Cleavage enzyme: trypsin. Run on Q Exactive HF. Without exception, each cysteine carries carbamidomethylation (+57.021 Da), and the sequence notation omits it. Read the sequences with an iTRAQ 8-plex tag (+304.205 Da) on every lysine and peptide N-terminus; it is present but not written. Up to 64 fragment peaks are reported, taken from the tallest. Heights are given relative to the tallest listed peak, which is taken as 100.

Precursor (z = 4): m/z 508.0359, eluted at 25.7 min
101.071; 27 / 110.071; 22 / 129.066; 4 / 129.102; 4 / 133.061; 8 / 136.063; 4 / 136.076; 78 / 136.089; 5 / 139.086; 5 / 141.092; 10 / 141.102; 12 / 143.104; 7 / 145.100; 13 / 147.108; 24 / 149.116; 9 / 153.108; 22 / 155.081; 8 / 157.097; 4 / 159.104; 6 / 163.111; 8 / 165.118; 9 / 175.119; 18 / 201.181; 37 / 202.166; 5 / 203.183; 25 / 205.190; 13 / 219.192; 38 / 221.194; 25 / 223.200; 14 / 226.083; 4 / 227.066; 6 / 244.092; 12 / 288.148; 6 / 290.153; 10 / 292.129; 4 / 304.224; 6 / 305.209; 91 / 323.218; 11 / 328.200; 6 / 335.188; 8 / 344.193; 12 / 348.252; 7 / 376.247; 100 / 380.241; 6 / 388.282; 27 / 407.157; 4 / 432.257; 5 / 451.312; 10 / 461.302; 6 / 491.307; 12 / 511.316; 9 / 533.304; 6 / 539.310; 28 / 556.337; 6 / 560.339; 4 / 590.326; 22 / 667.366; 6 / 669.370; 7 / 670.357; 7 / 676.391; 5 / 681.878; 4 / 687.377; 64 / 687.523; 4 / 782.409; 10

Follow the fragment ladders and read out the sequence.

Given a precursor m/z of 508.0359 and a charge of 4+, the neutral mass equals 2028.114 Da.

Beginning at water plus a proton (19.018), read the y ions from the C-terminus:
y1 175.119: +156.101 = R
y ion 432.257: +257.138 = a gap that fits R + T (order open)
y ion 533.304: +101.047 = T
y ion 590.326: +57.022 = G
y ion 687.377: +97.051 = P
Between the last y ion and the whole peptide (MH+): 1341.74 = a gap that this step does not resolve

Starting from a proton (1.007), the b series reads from the N-terminus:
b1 376.247: +375.240 = A with the terminal +304.21
b2 539.310: +163.063 = Y
b3 667.366: +128.056 = Q
b4 782.409: +115.043 = D

b 782.409 plus y 687.377 differs from the neutral mass plus two protons by 560.34 = a gap that fits K(+304.21) + Q (order open)

Partial sequence: AYQD{560.34}PGT{257.138}R.

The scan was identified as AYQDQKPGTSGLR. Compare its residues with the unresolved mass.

The gap of 560.34 is QK(itraq8), calculated 560.359.
The gap of 257.138 is SGL, calculated 257.138.
Whole peptide: calculated 2028.121 Da, measured 2028.114.

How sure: 99%
Peak identities: imm(Q) (101.071) | imm(Y) (136.076) | int. PG (155.081) | y_1 (175.119) | int. QD (244.092) | int. YQ (292.129) | intact tag (305.209) | y_3-NH3 (328.200) | y_7-H2O++ (335.188) | y_7++ (344.193) | a_1 (348.252) | b_1 (376.247) | int. YQD (407.157) | y_4 (432.257) | a_2 (511.316) | y_5 (533.304) | b_2 (539.310) | y_8++ (560.339) | y_6 (590.326) | b_3 (667.366) | y_7-H2O (669.370) | y_7-NH3 (670.357) | int. DQK (676.391) | y_10++ (681.878) | y_7 (687.377) | b_4 (782.409)